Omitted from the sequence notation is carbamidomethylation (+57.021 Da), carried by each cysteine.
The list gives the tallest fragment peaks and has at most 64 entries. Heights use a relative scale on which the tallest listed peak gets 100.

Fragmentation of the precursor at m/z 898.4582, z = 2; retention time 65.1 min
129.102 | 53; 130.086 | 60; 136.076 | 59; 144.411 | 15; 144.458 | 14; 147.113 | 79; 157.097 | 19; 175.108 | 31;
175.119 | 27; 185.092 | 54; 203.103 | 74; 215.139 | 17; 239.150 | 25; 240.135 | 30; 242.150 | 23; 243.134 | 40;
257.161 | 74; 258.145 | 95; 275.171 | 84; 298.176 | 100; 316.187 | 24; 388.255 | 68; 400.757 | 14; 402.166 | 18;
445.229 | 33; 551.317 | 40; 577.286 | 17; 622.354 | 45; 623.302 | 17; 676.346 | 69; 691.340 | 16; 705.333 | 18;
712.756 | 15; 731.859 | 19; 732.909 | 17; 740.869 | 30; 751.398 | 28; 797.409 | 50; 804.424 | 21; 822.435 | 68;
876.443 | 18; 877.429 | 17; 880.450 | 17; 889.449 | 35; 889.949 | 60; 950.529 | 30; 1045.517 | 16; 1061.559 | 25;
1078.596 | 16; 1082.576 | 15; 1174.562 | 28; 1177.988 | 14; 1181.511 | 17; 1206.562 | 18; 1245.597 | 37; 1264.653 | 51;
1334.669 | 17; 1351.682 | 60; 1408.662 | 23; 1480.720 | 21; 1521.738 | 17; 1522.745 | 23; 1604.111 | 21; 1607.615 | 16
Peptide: TTLESGEQKAEAYLQK (secure)
Elemental formula: C77H126N20O29; Intensity explained: 82%; Cleavages seen: 13 of 15; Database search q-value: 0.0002; Source protein: Translation elongation factor EF-1 gamma (A0A0F7SRQ0); Measured neutral mass: 1794.902 Da; Residues the ladder does not order: G6-E7
Peak identities: y1-18 at 129.102 | y1-17 at 130.086 | imm. Y at 136.076 | y1 at 147.113 | a2 at 175.108 | b2-18 at 185.092 | b2 at 203.103 | TL internal at 215.139 | LQ internal at 242.150 | LE internal at 243.134 | y2-18 at 257.161 | y2-17 at 258.145 | y2 at 275.171 | b3-18 at 298.176 | b3 at 316.187 | y3 at 388.255 | b4 at 445.229 | y4 at 551.317 | y5 at 622.354 | b12(2+) at 623.302 | y12(2+) at 676.346 | y13-18(2+) at 731.859 | y13(2+) at 740.869 | y6 at 751.398 | y14(2+) at 797.409 | y7-18 at 804.424 | y7 at 822.435 | precursor-18(2+) at 889.449 | precursor-17(2+) at 889.949 | y8 at 950.529 | b10 at 1045.517 | y9-17 at 1061.559 | y9 at 1078.596 | b11 at 1174.562 | b12 at 1245.597 | y11 at 1264.653 | y12-17 at 1334.669 | y12 at 1351.682 | b13 at 1408.662 | y13 at 1480.720 | b14 at 1521.738 | b14 isotope at 1522.745

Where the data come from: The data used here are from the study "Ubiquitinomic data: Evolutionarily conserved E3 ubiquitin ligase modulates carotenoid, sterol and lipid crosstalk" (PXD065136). Material from Phaffia rhodozyma was analysed. Sample details: strain: CBS 6938; material: cells; time: 12 h culture; extract: K-ε-GG ubiquitin remnant peptide enrichment. The digesting enzyme was trypsin. The mass spectrometer used was Q Exactive HF-X, with HCD as the fragmentation method.